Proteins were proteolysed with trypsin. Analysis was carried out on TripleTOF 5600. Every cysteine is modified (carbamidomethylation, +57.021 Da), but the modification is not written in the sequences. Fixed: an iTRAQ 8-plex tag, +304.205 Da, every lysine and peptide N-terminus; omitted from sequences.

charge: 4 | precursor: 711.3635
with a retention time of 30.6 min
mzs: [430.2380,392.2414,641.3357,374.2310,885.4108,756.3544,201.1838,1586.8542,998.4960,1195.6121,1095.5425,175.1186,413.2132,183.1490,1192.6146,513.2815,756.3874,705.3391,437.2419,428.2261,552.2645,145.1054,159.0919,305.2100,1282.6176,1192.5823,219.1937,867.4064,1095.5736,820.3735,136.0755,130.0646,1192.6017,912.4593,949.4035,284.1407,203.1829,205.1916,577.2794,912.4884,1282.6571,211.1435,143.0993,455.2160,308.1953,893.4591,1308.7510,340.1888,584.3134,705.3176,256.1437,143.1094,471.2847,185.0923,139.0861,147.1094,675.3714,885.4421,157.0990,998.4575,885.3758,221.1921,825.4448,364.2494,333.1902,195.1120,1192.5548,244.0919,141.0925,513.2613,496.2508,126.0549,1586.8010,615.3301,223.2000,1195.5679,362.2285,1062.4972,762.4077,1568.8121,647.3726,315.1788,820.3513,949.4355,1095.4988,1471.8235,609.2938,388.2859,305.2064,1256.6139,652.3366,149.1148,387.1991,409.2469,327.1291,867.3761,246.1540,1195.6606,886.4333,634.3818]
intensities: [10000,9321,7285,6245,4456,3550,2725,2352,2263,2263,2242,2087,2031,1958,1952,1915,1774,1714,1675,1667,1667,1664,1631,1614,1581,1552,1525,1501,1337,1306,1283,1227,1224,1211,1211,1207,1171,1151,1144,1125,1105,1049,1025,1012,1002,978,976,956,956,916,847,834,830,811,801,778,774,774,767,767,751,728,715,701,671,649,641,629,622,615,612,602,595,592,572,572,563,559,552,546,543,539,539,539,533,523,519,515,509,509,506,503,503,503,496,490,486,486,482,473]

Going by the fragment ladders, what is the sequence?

The precursor, m/z 711.3635 with charge state 4+, has neutral mass 2841.425 Da.

y-ion series, C-terminus onward, starting at 19.018 (water plus a proton):
y1 175.1186: +156.1008 = R
y2 246.1540: +71.0354 = A
y3 333.1902: +87.0362 = S
y4 430.2380: +97.0478 = P
y5 577.2794: +147.0414 = M(+15.99)
y ion 705.3391: +128.0597 = a mass that would fit Q, or A + G
y ion 820.3513: +115.0122 = D
y ion 949.4035: +129.0522 = E
y ion 1062.4972: +113.0937 = L/I
y ion 1256.6139: +194.1167 = tentatively P + P
From the final y ion to the whole peptide (MH+): 1585.82 = a gap that this step does not resolve

b-ion ladder, read starting at the N-terminus, from a single proton (1.007):
b1 392.2414: +391.2341 = S with the terminal +304.21
b3 675.3714: +283.1300 = a mass that would fit P + W
b4 762.4077: +87.0363 = S
b6 1308.7510: +546.3433 = a mass that would fit K(+304.21) + N
b7 1471.8235: +163.0725 = Y
b8 1586.8542: +115.0307 = D

Combined: S[283.1300]S[546.3433]YD[194.1167]LED[128.0597]M[Oxidation]PSAR. These steps give only the mass of each gap. L stands for leucine or isoleucine, which have the same mass.

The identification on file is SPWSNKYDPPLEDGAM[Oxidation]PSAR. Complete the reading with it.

The gap of 283.1300 is PW, calculated 283.132.
The gap of 546.3433 is NK[iTRAQ8plex], calculated 546.343.
The gap of 194.1167 is PP, calculated 194.106.
The gap of 128.0597 is GA, calculated 128.059.
Total: 2841.422 Da calculated, 2841.425 Da from the precursor.

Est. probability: 0.99
Peak assignments: 136.0755 [imm(Y)], 159.0919 [imm(W)], 175.1186 [y1], 244.0919 [internal-DGA], 246.1540 [y2], 305.2100 [tag ion], 308.1953 [internal-PPL], 315.1788 [y3-18], 333.1902 [y3], 340.1888 [internal-PLE], 364.2494 [a1], 392.2414 [b1], 413.2132 [y4-17], 430.2380 [y4], 437.2419 [internal-PPLE], 455.2160 [internal-PLED], 471.2847 [b2-18], 513.2815 [y5-64], 552.2645 [internal-PPLED], 577.2794 [y5], 584.3134 [y6-64], 634.3818 [internal-SNK], 641.3357 [y7-64], 647.3726 [a3], 675.3714 [b3], 705.3391 [y7], 762.4077 [b4], 820.3513 [y8], 825.4448 [internal-NKYD], 885.4108 [y9-64], 949.4035 [y9], 998.4960 [y10-64], 1062.4972 [y10], 1095.5425 [y11-64], 1192.6017 [y12-64], 1256.6139 [y12], 1308.7510 [b6], 1471.8235 [b7], 1568.8121 [b8-18], 1586.8542 [b8]